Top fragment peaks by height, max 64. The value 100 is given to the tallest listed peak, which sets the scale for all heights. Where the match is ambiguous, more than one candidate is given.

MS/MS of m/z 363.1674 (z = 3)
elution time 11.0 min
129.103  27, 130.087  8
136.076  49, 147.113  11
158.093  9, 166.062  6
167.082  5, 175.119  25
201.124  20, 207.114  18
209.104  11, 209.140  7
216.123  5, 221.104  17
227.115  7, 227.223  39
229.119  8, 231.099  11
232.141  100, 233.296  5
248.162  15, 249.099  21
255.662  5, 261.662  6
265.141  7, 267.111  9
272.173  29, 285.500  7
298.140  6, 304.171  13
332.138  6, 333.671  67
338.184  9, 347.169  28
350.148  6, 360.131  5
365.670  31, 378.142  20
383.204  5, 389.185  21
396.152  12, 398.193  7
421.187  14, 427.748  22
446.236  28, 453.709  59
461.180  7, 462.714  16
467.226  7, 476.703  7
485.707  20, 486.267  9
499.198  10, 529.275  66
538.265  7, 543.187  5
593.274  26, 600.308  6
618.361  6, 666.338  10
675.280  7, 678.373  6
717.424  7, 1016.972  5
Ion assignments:
175.119 → y1
232.141 → y2
347.169 → y3
446.236 → y4
593.274 → y5
365.670 → y6++
229.119 → b2
158.093 → y1-NH3
529.275 → y5-CH4SO
666.338 → y6-CH4SO
333.671 → y6-CH4SO++
421.187 → y7-H2O++
485.707 → y8-H2O++
201.124 → a2
378.142 → internal-EEH-H2O
396.152 → internal-EEH
499.198 → internal-HM[Oxidation]VD
543.187 → internal-EEHM[Oxidation]
Leading candidate: VEEHM[Oxidation]VDGR
Match probability: 99%
Modified residues: oxidation on M5
Molecular formula: C43H70N14O17S
Theoretical neutral mass: 1086.4764 Da
Precursor mass error: +3.6 ppm
Matched intensity: 47%
From protein: RNA-splicing ligase RtcB homolog (rtcb, Q6NZS4)
Taxon: Danio rerio
Observed mass: 1086.480 Da

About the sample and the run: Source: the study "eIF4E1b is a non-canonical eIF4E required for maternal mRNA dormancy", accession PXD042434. Sample source (organism): Danio rerio. Protein digestion was performed with trypsin. Fragmentation | HCD.